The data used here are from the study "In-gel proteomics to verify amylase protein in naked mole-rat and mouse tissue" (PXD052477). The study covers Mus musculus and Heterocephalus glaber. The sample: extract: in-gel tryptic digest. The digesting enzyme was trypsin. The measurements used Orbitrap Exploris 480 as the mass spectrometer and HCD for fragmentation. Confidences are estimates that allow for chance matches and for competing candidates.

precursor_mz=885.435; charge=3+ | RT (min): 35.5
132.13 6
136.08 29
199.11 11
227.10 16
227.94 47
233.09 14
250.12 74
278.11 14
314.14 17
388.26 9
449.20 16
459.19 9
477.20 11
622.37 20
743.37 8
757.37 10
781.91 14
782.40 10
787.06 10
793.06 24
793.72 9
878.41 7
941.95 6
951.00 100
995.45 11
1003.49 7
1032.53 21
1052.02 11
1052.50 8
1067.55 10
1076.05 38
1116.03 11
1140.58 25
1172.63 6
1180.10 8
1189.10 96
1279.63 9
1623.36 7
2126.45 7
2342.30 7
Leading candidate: NYPESYPQLPRDETVENPHLQK (0.90)
Theoretical neutral mass: 2653.2772 Da | Explained intensity: 70% | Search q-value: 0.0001 | Neutral mass: 2653.283 Da | Residues whose order the peaks leave open: N1-Y2, P7-L9, P10-N17, P18-H19, L20-K22
Fragment matches: {"136.08": "imm. Y", "199.11": "int(PE-28)", "227.10": "int(PE)", "250.12": "a2", "278.11": "b2", "314.14": "int(PES)", "388.26": "y3", "477.20": "int(YPES)", "622.37": "y5", "781.91": "y13(2+)", "793.06": "y20(3+)", "951.00": "y16(2+)", "1032.53": "y17(2+)", "1067.55": "y18-17(2+)", "1076.05": "y18(2+)", "1140.58": "y19(2+)", "1180.10": "y20-18(2+)", "1189.10": "y20(2+)"}